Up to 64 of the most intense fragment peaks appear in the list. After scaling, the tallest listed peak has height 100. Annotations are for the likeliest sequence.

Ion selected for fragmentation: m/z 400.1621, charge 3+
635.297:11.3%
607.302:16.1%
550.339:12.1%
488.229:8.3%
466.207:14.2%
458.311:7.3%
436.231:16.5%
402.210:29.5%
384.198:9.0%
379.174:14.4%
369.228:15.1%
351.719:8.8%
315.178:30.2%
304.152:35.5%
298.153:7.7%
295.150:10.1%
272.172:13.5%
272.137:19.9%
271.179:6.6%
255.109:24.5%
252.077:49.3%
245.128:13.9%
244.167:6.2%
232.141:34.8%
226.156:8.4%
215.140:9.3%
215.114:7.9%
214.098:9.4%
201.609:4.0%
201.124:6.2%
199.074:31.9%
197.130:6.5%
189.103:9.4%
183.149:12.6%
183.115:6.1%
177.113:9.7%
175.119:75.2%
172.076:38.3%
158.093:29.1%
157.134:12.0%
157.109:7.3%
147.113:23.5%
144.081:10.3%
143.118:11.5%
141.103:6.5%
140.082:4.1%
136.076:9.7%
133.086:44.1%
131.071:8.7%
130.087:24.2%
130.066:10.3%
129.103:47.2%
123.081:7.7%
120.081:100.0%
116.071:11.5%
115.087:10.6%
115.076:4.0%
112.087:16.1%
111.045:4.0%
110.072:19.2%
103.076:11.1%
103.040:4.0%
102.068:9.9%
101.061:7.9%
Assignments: 175.12 [y1 +R] | 232.14 [y2 +G] | 379.17 [y3 +M[Oxidation]] | 466.21 [y4 +S] | 272.14 [b2 +DR] | 157.11 [y1-18] | 158.09 [y1-17] | 215.11 [y2-17] | 315.18 [y3-64] | 402.21 [y4-64] | 255.11 [b2-17] | 488.23 [b4-98] | 635.30 [b5-98] | 112.09 [Imm-R-17] | 120.08 [Imm-F]
Candidate peptides:
#1 DRFS[Phospho]FSM[Oxidation]GR: 0.95
Modifications: phosphorylation on S4 and oxidation on M7 | Calculated mass: 1197.4638 Da | Precursor error: +0.6 ppm | Matched intensity: 38% | Backbone bonds with an ion: 5 of 8 | Order not shown by the fragments: D1-R2, F3-F5

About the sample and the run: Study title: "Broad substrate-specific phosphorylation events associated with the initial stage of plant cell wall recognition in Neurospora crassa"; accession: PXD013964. The specimen is from Neurospora crassa. Analysis was carried out on Q Exactive.